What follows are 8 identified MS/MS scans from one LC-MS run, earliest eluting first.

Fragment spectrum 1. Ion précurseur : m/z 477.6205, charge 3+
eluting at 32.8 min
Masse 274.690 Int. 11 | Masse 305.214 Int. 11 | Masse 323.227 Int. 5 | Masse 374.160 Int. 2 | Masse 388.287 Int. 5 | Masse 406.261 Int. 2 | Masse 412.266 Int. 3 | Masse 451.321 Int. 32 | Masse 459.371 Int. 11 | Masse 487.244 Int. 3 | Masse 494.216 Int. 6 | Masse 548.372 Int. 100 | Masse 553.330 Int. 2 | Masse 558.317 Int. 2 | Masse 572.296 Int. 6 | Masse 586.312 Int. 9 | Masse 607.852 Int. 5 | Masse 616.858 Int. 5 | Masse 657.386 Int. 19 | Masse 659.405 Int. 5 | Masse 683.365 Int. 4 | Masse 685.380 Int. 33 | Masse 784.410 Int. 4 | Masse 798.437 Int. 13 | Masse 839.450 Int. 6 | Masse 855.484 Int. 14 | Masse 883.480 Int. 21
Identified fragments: {"y1": 451.321, "y2": 548.372, "y2²⁺": 274.690, "y8²⁺": 616.858, "b4": 412.266, "b5": 572.296, "b6": 685.380, "b8": 883.480, "y8-H2O²⁺": 607.852, "y9-H2O²⁺": 657.386, "a8": 855.484, "int(GRC(+57.02))": 374.160, "int(GRC(+57.02)L)": 487.244, "cleaved tag": 305.214}
Ranked matches:
- VVGRC(+57.02)LPTPK(+304.21) [99%]
Modifications: carbamidomethylation on C5 and a TMTpro tag on K10
Explained intensity: 78%
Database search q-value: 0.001
Protein's organism: Homo sapiens
Order not shown by the fragments: G3-R4, P7-T8

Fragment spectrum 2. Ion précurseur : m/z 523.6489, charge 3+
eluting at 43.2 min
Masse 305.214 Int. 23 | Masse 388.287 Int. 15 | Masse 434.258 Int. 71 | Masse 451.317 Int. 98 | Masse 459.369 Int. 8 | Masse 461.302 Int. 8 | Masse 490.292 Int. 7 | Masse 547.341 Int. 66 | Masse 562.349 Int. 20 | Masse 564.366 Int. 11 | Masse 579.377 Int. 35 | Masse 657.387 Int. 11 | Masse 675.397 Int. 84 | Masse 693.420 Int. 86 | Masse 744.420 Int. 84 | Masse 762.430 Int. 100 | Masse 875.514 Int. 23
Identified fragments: {"y1": 451.317, "y2": 579.377, "y3": 693.420, "b1": 434.258, "b2": 547.341, "b3": 675.397, "b4": 762.430, "b5": 875.514, "y2-NH3": 562.349, "b3-H2O": 657.387, "b4-H2O": 744.420, "cleaved tag": 305.214}
Ranked matches:
- (+304.21)-ELQSINQK(+304.21) with an M+1 precursor [99%]
Modifications: a TMTpro tag on the N-terminus and a TMTpro tag on K8
Explained intensity: 93%
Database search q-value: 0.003
Protein's organism: Homo sapiens
Order not shown by the fragments: none

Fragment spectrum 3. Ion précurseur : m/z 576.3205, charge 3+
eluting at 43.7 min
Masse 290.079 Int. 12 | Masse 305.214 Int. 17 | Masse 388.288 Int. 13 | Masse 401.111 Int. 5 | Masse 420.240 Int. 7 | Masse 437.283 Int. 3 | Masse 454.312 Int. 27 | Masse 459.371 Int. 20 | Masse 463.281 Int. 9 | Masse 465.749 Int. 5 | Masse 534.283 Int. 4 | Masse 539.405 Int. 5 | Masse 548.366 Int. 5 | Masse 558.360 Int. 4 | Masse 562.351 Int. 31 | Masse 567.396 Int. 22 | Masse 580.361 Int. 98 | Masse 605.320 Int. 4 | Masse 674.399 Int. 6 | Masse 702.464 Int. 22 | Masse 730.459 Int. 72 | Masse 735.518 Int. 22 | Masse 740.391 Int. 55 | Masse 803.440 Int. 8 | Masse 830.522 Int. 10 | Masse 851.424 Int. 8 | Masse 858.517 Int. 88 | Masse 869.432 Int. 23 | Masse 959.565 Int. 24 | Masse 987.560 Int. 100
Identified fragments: {"y2": 580.361, "y3": 740.391, "y4": 869.432, "b4": 454.312, "b5": 567.396, "b6": 730.459, "b7": 858.517, "b8": 987.560, "y2-H2O": 562.351, "y4-H2O": 851.424, "b4-NH3": 437.283, "a5": 539.405, "a6": 702.464, "a7": 830.522, "a8": 959.565, "int(EC(+57.02))": 290.079, "cleaved tag": 305.214}
Ranked matches:
- ALLRLYQEC(+57.02)EK(+304.21) [99%]
Modifications: carbamidomethylation on C9 and a TMTpro tag on K11
Explained intensity: 85%
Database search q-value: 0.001
Order not shown by the fragments: A1-R4, E10-K11

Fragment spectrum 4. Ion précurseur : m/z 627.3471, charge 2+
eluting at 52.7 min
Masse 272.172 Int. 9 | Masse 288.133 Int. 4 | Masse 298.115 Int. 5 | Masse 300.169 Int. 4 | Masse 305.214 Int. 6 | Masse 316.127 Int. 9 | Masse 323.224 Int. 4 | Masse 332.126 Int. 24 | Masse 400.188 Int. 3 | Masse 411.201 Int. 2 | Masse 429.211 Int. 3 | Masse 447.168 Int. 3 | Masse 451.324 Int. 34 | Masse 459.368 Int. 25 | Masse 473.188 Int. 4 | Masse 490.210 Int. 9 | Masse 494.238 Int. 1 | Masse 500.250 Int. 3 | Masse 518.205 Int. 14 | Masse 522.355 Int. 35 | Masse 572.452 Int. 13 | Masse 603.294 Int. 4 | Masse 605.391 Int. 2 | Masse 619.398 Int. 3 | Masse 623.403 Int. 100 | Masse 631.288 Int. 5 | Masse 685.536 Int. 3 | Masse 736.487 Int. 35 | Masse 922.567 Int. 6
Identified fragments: {"y2": 522.355, "y3": 623.403, "y4": 736.487, "y5": 922.567, "b3": 332.126, "b4": 518.205, "b5": 631.288, "y3-H2O": 605.391, "a4": 490.210, "a5": 603.294, "int(EW-CO)": 288.133, "int(EW-H2O)": 298.115, "int(WI)": 300.169, "int(EW)": 316.127, "int(EWI-H2O)": 411.201, "int(EWI)": 429.211, "int(MEW)": 447.168, "cleaved tag": 305.214}
Ranked matches:
- AMEWITAK(+304.21) [99%]
Modifications: a TMTpro tag on K8
Explained intensity: 73%
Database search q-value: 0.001
Protein's organism: Homo sapiens
Order not shown by the fragments: A1-E3, A7-K8

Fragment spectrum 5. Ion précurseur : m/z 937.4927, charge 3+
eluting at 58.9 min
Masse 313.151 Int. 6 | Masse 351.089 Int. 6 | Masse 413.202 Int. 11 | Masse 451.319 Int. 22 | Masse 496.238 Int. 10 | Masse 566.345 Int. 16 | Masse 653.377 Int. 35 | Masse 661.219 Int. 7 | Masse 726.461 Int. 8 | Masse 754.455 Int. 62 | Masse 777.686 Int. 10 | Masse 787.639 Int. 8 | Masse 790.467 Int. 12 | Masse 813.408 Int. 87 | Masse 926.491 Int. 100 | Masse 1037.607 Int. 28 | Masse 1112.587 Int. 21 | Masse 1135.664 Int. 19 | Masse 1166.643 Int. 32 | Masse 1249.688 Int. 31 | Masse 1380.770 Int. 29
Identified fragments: {"y1": 451.319, "y2": 566.345, "y3": 653.377, "y4": 813.408, "y5": 926.491, "y7": 1112.587, "b7": 754.455, "b10": 1037.607, "b11": 1166.643, "b13": 1380.770, "b12-H2O": 1249.688, "a7": 726.461, "int(PSVE)": 413.202}
Ranked matches:
- NAIVRSLPSVETLGC(+57.02)TSVIC(+57.02)SDK(+304.21) [90%]
Modifications: carbamidomethylation on C15, carbamidomethylation on C20 and a TMTpro tag on K23
Explained intensity: 86%
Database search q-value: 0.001
Order not shown by the fragments: N1-L7, P8-V10, T12-L13, G14-T16, S17-V18

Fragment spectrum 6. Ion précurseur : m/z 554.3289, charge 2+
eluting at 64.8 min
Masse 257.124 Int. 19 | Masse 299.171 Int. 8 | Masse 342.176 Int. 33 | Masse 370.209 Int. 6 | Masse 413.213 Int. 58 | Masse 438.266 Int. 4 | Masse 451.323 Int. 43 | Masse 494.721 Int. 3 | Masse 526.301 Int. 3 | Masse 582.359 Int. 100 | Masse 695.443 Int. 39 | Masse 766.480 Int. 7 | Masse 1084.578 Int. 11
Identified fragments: {"y1": 451.323, "y2": 582.359, "y3": 695.443, "b3": 299.171, "b4": 413.213, "b5": 526.301}
Ranked matches:
- NIANIMK(+304.21) [95%]
Modifications: a TMTpro tag on K7
Explained intensity: 75%
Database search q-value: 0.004
Protein's organism: Homo sapiens
Order not shown by the fragments: N1-A3

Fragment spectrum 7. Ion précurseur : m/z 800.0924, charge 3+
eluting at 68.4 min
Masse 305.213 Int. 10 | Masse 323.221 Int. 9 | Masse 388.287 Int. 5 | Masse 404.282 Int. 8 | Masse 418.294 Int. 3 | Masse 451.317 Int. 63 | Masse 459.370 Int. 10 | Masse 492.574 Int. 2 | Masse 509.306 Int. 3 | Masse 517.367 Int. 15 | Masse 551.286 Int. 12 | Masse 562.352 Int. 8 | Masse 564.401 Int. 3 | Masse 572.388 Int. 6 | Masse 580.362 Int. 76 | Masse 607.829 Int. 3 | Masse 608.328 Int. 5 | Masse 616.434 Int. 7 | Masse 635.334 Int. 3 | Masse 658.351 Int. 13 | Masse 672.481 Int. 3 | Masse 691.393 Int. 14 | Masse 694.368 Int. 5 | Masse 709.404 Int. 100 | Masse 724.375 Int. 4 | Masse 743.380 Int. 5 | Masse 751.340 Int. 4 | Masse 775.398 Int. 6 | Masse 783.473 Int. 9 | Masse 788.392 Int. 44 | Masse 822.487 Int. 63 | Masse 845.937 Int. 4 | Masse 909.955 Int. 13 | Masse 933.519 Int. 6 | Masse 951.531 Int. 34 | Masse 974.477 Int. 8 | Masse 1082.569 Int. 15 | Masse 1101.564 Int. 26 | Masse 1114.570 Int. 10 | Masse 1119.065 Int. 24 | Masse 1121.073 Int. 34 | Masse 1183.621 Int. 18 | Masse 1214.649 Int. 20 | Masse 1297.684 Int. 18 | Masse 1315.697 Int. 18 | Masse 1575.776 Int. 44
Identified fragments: {"y1": 451.317, "y2": 580.362, "y3": 709.404, "y4": 822.487, "y5": 951.531, "y6": 1082.569, "y7": 1183.621, "b6": 1101.564, "b6²⁺": 551.286, "b7": 1214.649, "b7²⁺": 607.829, "b8": 1315.697, "b8²⁺": 658.351, "b10": 1575.776, "b10²⁺": 788.392, "y2-H2O": 562.352, "y3-H2O": 691.393, "y5-H2O": 933.519, "b8-H2O": 1297.684, "cleaved tag": 305.213, "b7²⁺ iso1": 608.328}
Ranked matches:
- (+304.21)-RNYFSELTMELEEK(+304.21) with an M+1 precursor [99%]
Modifications: a TMTpro tag on the N-terminus and a TMTpro tag on K14
Explained intensity: 75%
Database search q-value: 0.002
Protein's organism: Homo sapiens
Order not shown by the fragments: R1-E6

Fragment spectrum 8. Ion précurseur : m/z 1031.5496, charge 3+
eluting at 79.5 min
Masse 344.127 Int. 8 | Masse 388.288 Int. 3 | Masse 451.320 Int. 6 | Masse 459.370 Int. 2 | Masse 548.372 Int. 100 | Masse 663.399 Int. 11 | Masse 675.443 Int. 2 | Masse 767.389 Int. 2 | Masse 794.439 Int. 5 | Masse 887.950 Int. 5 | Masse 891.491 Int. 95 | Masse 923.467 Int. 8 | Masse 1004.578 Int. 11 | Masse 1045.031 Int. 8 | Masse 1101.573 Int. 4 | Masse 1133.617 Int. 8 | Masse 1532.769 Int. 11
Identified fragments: {"y1": 451.320, "y2": 548.372, "y3": 663.399, "y4": 794.439, "y5": 891.491, "y6": 1004.578, "y7": 1133.617, "b10": 1532.769, "b12²⁺": 887.950, "b13²⁺": 923.467, "a3": 675.443, "int(PMD)": 344.127}
Ranked matches:
- (+304.21)-IREYFGEFGEIEAIELPMDPK(+304.21) with an M+1 precursor [99%]
Modifications: a TMTpro tag on the N-terminus and a TMTpro tag on K21
Explained intensity: 93%
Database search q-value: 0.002
Protein's organism: Homo sapiens
Order not shown by the fragments: I1-E10, I11-E12

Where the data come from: The sample originates from Homo sapiens. The study asks how cancer-associated fibroblasts make EML4-ALK-driven non-small cell lung cancer cells resistant to ALK kinase inhibitors. Cell-type-specific labelling with amino acid precursors (CTAP) was combined with TMTpro 16-plex expression proteomics to compare cancer cells in monoculture and in coculture with fibroblasts, treated with vehicle (DMSO) or an ALK inhibitor, with 4 replicates each. All runs here are high-pH fractions of one multiplexed pool. Urea lysis, reduction/alkylation, Lys-C digestion, TMTpro 16-plex labelling, pooling, high-pH reversed-phase fractionation into 24 concatenated fractions; nanoLC C18 120-min gradient, Q Exactive HF-X, top-20 DDA. The sample: run type: fraction series; extract: whole proteome (no phospho-enrichment); tmt channels: vehicle (DMSO) or ALK inhibitor (AL1), monoculture or coculture with fibroblasts, 4 replicates each; fraction: 15.